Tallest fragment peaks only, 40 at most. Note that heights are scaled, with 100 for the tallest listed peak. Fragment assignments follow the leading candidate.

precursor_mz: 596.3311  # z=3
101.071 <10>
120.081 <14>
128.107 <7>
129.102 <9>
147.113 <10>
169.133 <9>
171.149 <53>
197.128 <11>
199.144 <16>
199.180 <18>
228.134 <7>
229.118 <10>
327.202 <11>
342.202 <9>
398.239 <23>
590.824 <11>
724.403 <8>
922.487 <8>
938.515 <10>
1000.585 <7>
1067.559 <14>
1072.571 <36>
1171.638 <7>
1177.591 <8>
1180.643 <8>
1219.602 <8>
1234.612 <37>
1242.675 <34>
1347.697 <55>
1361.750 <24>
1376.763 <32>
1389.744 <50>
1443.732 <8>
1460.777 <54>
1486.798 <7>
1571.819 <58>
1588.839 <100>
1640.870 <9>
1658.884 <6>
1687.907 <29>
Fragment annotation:
| m/z | ion |
|---|---|
| 147.113 | y1 |
| 398.239 | y4 |
| 1177.591 | y11 |
| 1234.612 | y12 |
| 1347.697 | y13 |
| 1460.777 | y14 |
| 1588.839 | y15 |
| 1687.907 | y16 |
| 199.144 | b2 |
| 327.202 | b3 |
| 1072.571 | b10 |
| 1171.638 | b11 |
| 1242.675 | b12 |
| 1389.744 | b13 |
| 1486.798 | b14 |
| 1640.870 | b16 |
| 129.102 | y1-H2O |
| 1571.819 | y15-NH3 |
| 171.149 | a2 |
| 1361.750 | a13 |
| 169.133 | int(PV-CO) |
| 197.128 | int(PV) |
| 228.134 | int(VQ) |
| 101.071 | immonium Q |
| 120.081 | immonium F |
Best match: VVQIIGPVLDVAFPPGK + a calcium ion in place of two protons (+37.947 Da) (site open)
ID confidence: very likely
Close rivals: none found

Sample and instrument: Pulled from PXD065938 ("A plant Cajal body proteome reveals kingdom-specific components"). Taxon: Nicotiana benthamiana. Recorded for this sample: material: leaf nuclear fractions and isolated Cajal bodies; extract: fluorescence-activated sorted nuclei and particles, crosslink reversed; method: label-free, Orbitrap Exploris 480, top20 HCD; pooled peak list. Enzyme used for proteolysis: trypsin. These are deconvoluted peaks, so an ion of higher charge, the precursor included, can appear at its 1+ m/z.